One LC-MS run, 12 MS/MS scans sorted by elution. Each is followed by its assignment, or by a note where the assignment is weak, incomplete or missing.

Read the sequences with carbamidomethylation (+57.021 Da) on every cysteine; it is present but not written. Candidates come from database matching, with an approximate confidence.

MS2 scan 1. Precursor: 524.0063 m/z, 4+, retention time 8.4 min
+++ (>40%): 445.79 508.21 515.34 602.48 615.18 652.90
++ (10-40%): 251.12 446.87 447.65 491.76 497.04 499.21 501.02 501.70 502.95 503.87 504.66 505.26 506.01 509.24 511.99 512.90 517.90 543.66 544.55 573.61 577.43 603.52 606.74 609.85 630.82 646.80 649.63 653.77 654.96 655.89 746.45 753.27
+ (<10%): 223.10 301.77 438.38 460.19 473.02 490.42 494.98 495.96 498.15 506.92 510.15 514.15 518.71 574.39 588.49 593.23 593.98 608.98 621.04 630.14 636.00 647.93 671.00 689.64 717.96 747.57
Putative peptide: HLLTHGGPRPHHCTQCGK (prob. 0.99)
Molecular formula: C87H137N33O24S2
Calculated monoisotopic mass: 2091.9956 Da
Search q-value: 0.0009
Neutral mass: 2091.996 Da
Matched peaks:
593.23  y5
753.27  y6
445.79  y7++
689.64  y11++
717.96  y12++
746.45  y13++
615.18  y16+++
652.90  y17+++
251.12  b2
301.77  b5++
671.00  b12++
223.10  a2
577.43  y15+++ or b15+++
602.48  b11++ or b5

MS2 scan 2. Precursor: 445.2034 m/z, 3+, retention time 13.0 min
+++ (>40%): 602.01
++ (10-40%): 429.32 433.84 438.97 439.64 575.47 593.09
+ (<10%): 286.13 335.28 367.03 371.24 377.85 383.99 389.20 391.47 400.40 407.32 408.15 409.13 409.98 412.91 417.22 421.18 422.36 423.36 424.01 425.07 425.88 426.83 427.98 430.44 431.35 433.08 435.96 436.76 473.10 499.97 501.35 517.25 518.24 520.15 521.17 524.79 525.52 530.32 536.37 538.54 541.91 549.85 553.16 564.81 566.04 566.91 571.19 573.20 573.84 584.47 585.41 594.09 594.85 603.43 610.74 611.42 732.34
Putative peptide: MGFHESQQNQK (prob. 0.99)
Molecular formula: C55H84N18O19S
Calculated monoisotopic mass: 1332.5881 Da
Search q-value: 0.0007
Neutral mass: 1332.588 Da
Matched peaks:
389.20  y3
517.25  y4
602.01  y10++
593.09  y10-H2O++ or y10-NH3++
439.64  parent-H2O+++
518.24  y4 13C

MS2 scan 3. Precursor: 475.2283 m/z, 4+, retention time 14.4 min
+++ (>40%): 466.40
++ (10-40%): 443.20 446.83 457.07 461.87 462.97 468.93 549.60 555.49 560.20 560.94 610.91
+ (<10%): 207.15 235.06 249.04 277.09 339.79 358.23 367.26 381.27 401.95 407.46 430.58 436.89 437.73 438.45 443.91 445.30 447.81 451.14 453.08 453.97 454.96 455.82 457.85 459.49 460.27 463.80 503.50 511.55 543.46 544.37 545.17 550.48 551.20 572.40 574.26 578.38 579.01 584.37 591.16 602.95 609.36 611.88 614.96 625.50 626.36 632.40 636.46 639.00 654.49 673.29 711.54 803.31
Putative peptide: FSGGQNSTNLPHGHSTTR (prob. 0.99)
Molecular formula: C78H120N28O28
Calculated monoisotopic mass: 1896.8827 Da
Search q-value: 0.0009
Neutral mass: 1896.884 Da
Matched peaks:
446.83  y8++
560.20  y10++
610.91  y11++
555.49  y16+++
235.06  b2
591.16  b6
207.15  a2

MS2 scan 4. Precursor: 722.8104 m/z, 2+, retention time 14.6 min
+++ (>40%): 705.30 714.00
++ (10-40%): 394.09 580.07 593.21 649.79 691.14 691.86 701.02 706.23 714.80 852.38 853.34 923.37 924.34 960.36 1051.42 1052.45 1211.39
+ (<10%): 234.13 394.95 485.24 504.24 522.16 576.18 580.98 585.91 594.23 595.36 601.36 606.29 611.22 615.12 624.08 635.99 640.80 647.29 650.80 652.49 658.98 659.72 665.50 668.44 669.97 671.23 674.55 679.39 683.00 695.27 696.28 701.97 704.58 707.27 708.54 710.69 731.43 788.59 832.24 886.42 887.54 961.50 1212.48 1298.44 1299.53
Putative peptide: SGEAHELQAQCSQ (prob. 0.99)
Molecular formula: C56H89N19O24S
Calculated monoisotopic mass: 1443.6049 Da
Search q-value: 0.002
Neutral mass: 1443.606 Da
Matched peaks:
234.13  y2
394.09  y3
522.16  y4
593.21  y5
679.39  y12++
611.22  b6
852.38  b8
923.37  b9
1051.42  b10
1211.39  b11
1298.44  b12
649.79  b12++
504.24  y4-H2O
576.18  y5-NH3
714.00  parent-H2O++
394.95  y3 13C
594.23  y5 13C
853.34  b8 13C
924.34  b9 13C
1052.45  b10 13C
1212.48  b11 13C

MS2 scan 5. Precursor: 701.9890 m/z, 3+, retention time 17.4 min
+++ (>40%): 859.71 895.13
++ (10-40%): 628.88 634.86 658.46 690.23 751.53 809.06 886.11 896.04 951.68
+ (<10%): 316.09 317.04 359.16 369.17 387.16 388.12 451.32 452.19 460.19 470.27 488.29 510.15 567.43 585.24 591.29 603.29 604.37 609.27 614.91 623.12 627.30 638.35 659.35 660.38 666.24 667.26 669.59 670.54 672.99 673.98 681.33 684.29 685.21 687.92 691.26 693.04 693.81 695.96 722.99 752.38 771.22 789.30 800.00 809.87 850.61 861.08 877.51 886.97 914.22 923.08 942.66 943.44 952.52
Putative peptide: SDIATN[Deamidated]GESPTECKSHELK (prob. 0.98)
Molecular formula: C85H138N24O36S
Calculated monoisotopic mass: 2102.9426 Da
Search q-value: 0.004
Neutral mass: 2102.945 Da
Matched peaks:
614.91  y10++
658.46  y11++
722.99  y12++
751.53  y13++
809.06  y14++
859.71  y15++
895.13  y16++
951.68  y17++
634.86  y17+++
316.09  b3
387.16  b4
488.29  b5
603.29  b6
923.08  b17++
886.11  y16-H2O++
628.88  y17-H2O+++
470.27  b5-H2O
585.24  b6-H2O
388.12  b4 13C
604.37  b6 13C

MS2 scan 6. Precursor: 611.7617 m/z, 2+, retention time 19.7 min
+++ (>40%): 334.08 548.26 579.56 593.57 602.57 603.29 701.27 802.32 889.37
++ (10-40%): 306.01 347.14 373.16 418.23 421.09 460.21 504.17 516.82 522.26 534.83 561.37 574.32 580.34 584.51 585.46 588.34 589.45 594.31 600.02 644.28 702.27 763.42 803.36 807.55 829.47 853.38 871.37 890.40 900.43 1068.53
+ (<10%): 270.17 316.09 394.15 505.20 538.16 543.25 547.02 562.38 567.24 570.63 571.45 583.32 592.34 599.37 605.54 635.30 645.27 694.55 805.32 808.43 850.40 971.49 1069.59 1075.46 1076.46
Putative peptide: M[Oxidation]WSTGPEARDG (prob. 0.99)
Molecular formula: C50H75N15O19S
Calculated monoisotopic mass: 1221.5084 Da
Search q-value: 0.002
Neutral mass: 1221.509 Da
Matched peaks:
347.14  y3
418.23  y4
644.28  y6
701.27  y7
802.32  y8
889.37  y9
1075.46  y10
538.16  y10++
334.08  b2
421.09  b3
522.26  b4
805.32  b7
516.82  b9++
574.32  b10++
871.37  y9-H2O
316.09  b2-H2O
504.17  b4-H2O
306.01  a2
602.57  parent-H2O++
505.20  b4-H2O 13C
645.27  y6 13C
702.27  y7 13C
803.36  y8 13C
890.40  y9 13C

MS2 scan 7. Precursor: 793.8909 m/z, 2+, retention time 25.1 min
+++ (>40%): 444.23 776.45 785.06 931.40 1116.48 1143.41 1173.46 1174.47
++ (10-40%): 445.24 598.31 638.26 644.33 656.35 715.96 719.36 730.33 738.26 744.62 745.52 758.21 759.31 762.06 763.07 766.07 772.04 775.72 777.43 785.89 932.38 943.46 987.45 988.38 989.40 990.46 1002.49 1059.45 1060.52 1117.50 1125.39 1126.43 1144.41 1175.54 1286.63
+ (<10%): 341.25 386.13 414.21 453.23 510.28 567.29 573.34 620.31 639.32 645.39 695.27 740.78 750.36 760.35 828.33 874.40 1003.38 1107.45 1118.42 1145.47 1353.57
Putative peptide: VGGSLGGGAGDDAEPLSK (prob. 0.99)
Molecular formula: C65H107N19O27
Calculated monoisotopic mass: 1585.7584 Da
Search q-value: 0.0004
Neutral mass: 1585.767 Da
Matched peaks:
444.23  y4
573.34  y5
644.33  y6
759.31  y7
874.40  y8
931.40  y9
1002.49  y10
1059.45  y11
1116.48  y12
1173.46  y13
1286.63  y14
715.96  y16++
414.21  b5
656.35  b9
828.33  b11
943.46  b12
1143.41  b14
1353.57  b16
453.23  b6-H2O
510.28  b7-H2O
567.29  b8-H2O
638.26  b9-H2O
695.27  b10-H2O
1125.39  b14-H2O
386.13  a5
785.06  parent-H2O++
445.24  y4 13C
639.32  b9-H2O 13C
645.39  y6 13C
760.35  y7 13C
932.38  y9 13C
1003.38  y10 13C
1060.52  y11 13C
1117.50  y12 13C
1126.43  b14-H2O 13C
1144.41  b14 13C
1174.47  y13 13C

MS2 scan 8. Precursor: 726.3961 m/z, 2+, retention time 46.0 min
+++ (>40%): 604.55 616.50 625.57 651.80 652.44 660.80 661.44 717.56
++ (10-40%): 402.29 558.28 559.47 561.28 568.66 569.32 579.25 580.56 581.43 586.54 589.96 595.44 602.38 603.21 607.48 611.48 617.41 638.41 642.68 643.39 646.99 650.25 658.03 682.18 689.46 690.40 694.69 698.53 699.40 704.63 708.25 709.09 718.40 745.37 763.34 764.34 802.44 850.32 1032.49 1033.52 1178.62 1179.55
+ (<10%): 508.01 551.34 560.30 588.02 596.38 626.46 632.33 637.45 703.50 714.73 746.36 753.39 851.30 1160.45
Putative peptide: EQHLAALSSLQAAL (prob. 0.99)
Molecular formula: C63H106N18O21
Calculated monoisotopic mass: 1450.7780 Da
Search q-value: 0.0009
Neutral mass: 1450.778 Da
Matched peaks:
402.29  y4
602.38  y6
689.46  y7
802.44  y8
508.01  b4
579.25  b5
650.25  b6
763.34  b7
850.32  b8
1178.62  b11
625.57  b12++
660.80  b13++
561.28  b5-H2O
632.33  b6-H2O
745.37  b7-H2O
1032.49  b10-H2O
1160.45  b11-H2O
717.56  parent-H2O++
690.40  y7 13C
764.34  b7 13C
851.30  b8 13C

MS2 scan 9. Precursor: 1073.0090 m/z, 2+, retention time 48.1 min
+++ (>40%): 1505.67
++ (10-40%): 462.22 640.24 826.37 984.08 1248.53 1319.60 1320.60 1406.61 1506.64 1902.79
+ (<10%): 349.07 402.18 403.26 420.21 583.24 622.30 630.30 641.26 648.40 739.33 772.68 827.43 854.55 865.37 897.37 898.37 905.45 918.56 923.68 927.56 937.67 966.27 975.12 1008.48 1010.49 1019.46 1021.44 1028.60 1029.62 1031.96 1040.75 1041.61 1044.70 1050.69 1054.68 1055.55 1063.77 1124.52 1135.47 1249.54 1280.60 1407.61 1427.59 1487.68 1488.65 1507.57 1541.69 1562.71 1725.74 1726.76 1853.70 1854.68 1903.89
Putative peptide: DVM[Oxidation]LENFRNLASVGYQLC (prob. 0.99)
Molecular formula: C92H145N25O30S2
Calculated monoisotopic mass: 2144.0031 Da
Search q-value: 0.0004
Neutral mass: 2144.003 Da
Matched peaks:
420.21  y3
583.24  y4
640.24  y5
739.33  y6
826.37  y7
897.37  y8
1010.49  y9
1124.52  y10
1280.60  y11
1541.69  y13
865.37  b7
1021.44  b8
1135.47  b9
1248.53  b10
1319.60  b11
1406.61  b12
1505.67  b13
1562.71  b14
1725.74  b15
1853.70  b16
984.08  b17++
402.18  y3-H2O
622.30  y5-H2O
1487.68  b13-H2O
1488.65  b13-NH3
975.12  b17-H2O++
641.26  y5 13C
827.43  y7 13C
898.37  y8 13C
1249.54  b10 13C
1320.60  b11 13C
1407.61  b12 13C
1506.64  b13 13C
1726.76  b15 13C
1854.68  b16 13C

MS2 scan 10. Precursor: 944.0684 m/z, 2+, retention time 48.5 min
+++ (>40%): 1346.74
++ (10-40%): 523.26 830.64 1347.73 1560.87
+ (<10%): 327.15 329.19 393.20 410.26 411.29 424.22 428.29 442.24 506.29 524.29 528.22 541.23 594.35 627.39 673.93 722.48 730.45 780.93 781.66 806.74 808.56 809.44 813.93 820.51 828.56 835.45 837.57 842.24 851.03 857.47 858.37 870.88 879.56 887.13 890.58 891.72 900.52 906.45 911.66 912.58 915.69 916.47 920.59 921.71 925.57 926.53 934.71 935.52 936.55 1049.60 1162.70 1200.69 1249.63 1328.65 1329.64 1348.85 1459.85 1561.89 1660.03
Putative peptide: LVTINPSIITLKYGNLK (prob. 0.55); or LVTNIPSIITLKYGNLK (prob. 0.45)
These differ by one swap of neighbours.
Neutral mass: 1886.122 Da
Matched peaks, assuming the first:
594.35  y5
722.48  y6
835.45  y7
1049.60  y9
1162.70  y10
1249.63  y11
1346.74  y12
673.93  y12++
1328.65  y12-H2O
410.26  b4-NH3
523.26  b5-H2O
820.51  b8-H2O
411.29  b4-NH3 13C
1329.64  y12-H2O 13C
1347.73  y12 13C

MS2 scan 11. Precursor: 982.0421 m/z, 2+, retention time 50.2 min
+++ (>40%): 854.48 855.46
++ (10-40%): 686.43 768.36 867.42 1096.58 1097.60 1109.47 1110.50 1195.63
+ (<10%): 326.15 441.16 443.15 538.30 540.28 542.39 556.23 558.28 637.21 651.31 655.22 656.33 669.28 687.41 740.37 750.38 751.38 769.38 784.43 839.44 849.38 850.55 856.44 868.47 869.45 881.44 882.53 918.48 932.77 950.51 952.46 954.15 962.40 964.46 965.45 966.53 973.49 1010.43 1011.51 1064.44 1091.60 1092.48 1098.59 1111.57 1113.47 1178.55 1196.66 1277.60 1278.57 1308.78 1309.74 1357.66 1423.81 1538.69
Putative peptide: PLDDVDLVLEPAPTSILR (prob. 0.90)
Molecular formula: C88H147N21O29
Calculated monoisotopic mass: 1962.0674 Da
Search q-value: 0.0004
Neutral mass: 1962.070 Da
Matched peaks:
686.43  y6
854.48  y8
1096.58  y10
1195.63  y11
1308.78  y12
1423.81  y13
326.15  b3
441.16  b4
540.28  b5
655.22  b6
768.36  b7
867.42  b8
1109.47  b10
1277.60  b12
669.28  y6-NH3
965.45  y9-H2O
637.21  b6-H2O
750.38  b7-H2O
849.38  b8-H2O
962.40  b9-H2O
1091.60  b10-H2O
839.44  a8
952.46  a9
656.33  b6 13C
687.41  y6 13C
751.38  b7-H2O 13C
769.38  b7 13C
850.55  b8-H2O 13C
855.46  y8 13C
868.47  b8 13C
1092.48  b10-H2O 13C
1097.60  y10 13C
1110.50  b10 13C
1196.66  y11 13C
1309.74  y12 13C

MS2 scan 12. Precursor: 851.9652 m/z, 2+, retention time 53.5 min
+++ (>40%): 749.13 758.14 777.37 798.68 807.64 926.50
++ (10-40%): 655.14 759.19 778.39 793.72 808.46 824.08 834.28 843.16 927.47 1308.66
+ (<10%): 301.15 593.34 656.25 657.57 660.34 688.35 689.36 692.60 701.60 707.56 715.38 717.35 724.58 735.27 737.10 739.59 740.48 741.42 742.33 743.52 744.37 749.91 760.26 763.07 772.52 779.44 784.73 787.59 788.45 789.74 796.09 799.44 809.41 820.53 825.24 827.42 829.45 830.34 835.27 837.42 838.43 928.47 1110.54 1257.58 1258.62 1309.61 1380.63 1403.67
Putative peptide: VSFAHLSLAPSFGSLVA (prob. 0.99)
Molecular formula: C80H123N19O22
Calculated monoisotopic mass: 1701.9090 Da
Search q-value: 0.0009
Neutral mass: 1701.916 Da
Matched peaks:
593.34  y6
777.37  y8
655.14  b6
742.33  b7
926.50  b9
1110.54  b11
1257.58  b12
701.60  b14++
758.14  b15++
807.64  b16++
830.34  y9-H2O
793.72  y16-H2O++
837.42  b8-H2O
827.42  a8
843.16  parent-H2O++
656.25  b6 13C
778.39  y8 13C
838.43  b8-H2O 13C
927.47  b9 13C

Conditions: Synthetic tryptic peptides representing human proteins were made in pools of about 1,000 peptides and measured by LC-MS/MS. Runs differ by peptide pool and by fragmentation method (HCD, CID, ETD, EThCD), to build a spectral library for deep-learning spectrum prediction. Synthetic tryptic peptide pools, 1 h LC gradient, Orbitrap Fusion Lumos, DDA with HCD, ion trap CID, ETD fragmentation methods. Experimental condition: run type: standard; material: synthetic tryptic peptide pool. Fragmented by CID. Expect fragment mass errors of up to 0.5 m/z. The sample consists of synthetic peptides.